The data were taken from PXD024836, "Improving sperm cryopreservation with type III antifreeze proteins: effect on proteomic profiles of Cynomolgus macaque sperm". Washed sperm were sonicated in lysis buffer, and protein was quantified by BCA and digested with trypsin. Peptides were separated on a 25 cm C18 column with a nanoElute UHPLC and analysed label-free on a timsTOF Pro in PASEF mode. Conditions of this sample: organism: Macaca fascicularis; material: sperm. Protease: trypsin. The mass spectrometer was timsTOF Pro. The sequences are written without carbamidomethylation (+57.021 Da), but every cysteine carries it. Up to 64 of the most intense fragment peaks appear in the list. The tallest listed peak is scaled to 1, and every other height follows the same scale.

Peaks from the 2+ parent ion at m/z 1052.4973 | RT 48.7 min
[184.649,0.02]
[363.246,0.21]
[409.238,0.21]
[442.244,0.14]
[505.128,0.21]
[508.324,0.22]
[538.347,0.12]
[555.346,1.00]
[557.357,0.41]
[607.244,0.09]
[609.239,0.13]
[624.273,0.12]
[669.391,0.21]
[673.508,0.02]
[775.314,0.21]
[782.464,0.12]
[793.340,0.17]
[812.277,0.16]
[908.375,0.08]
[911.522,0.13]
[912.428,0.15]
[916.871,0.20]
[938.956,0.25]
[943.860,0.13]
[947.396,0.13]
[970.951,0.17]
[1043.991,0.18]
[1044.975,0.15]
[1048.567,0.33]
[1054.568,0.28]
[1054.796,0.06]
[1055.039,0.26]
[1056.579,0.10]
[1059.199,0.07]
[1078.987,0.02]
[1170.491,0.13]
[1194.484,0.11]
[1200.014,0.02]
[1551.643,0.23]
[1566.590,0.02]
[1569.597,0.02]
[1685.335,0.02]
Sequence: CSQYLCIMHEINPPITK (high, 90%)
Formula: C91H146N24O27S3
Theoretical neutral mass: 2102.9951 Da
Backbone bonds with an ion: 5 of 16
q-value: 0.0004
Observed mass: 2102.980 Da
Stretches of unproven order: C1-M8, P13-K17
Labelled peaks:
- 555.346: y5
- 669.391: y6
- 775.314: b12^2
- 782.464: y7
- 908.375: b7-17
- 911.522: y8
- 970.951: b16-17^2
- 1043.991: p-17^2
- 1048.567: y9